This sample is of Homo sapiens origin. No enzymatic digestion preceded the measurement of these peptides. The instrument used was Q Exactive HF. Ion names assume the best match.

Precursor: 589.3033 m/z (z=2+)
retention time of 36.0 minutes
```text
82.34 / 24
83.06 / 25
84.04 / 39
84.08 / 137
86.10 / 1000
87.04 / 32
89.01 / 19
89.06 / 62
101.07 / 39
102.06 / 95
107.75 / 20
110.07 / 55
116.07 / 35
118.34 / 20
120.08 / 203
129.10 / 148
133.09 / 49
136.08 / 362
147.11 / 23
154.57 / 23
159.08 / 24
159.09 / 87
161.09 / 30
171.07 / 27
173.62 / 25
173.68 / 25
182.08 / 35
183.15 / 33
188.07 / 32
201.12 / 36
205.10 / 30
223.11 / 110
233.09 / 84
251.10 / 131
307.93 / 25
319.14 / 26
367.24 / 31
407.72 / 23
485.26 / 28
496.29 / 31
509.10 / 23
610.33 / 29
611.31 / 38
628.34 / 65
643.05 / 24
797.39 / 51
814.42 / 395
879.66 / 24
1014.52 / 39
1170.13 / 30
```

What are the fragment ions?
  205.10 y(1)
  319.14 y(2)
  814.42 y(6)
  407.72 y(6)^2
  1014.52 y(8)
  251.10 b(2)
  797.39 y(6)-NH3
  233.09 b(2)-H2O
  223.11 a(2)
  201.12 SI internal
  367.24 PLR internal
  496.29 PLRE internal
  610.33 PLREN internal
  84.04 immonium E-H2O
  86.10 immonium L/I
  102.06 immonium E
  136.08 immonium Y
  159.09 immonium W

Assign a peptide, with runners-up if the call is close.
1. YSIPLRENW [99%]

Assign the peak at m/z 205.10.
For m/z 205.10, the assignment is y(1): the last residue (W), charge 1+.

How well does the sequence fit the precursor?
That is an error of -0.6 ppm, since the calculated m/z is 589.3037.

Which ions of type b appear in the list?
b2.